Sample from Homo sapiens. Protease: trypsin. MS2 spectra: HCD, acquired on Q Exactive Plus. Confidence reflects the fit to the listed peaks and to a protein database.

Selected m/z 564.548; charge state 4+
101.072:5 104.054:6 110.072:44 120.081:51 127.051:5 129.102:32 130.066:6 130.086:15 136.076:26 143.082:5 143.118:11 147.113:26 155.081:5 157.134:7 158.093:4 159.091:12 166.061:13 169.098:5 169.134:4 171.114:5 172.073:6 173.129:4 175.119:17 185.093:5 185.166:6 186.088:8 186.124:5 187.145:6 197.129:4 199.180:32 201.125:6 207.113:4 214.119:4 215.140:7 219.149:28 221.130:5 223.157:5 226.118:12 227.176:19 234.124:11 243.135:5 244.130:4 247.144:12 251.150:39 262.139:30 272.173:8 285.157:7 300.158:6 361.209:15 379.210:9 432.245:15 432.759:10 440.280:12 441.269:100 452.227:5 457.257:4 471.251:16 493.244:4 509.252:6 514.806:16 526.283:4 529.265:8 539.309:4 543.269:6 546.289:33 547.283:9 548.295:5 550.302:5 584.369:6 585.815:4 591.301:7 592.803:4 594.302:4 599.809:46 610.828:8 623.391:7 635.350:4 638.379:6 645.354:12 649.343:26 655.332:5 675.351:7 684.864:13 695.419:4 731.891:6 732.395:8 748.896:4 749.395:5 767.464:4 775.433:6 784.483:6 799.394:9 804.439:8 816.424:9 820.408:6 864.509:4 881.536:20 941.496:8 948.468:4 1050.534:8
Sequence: IHQNTPLHWAVAAGNVNAVDK - confident, 99%
Molecular formula: C100H155N31O29; Calculated monoisotopic mass: 2254.1607 Da; Organism: Homo sapiens; Precursor neutral mass: 2254.163 Da
Assigned peaks: Imm-Q = 101.072 | Imm-H = 110.072 | y1-H2O = 129.102 | y1-NH3 = 130.086 | y1 = 147.113 | Imm-W = 159.091 | a2 = 223.157 | y2-H2O = 244.130 | b2 = 251.150 | y2 = 262.139 | int VNA = 285.157 | y3 = 361.209 | b3 = 379.210 | y4 = 432.245 | b8 2+ = 471.251 | y5-NH3 = 529.265 | y5 = 546.289 | b10-NH3 2+ = 591.301 | b5 = 594.302 | b10 2+ = 599.809 | y6 = 645.354 | b11 2+ = 649.343 | b12 2+ = 684.864 | b14 2+ = 748.896 | b14 2+ iso1 = 749.395 | y8-NH3 = 799.394 | b7 = 804.439 | y8 = 816.424 | b8 = 941.496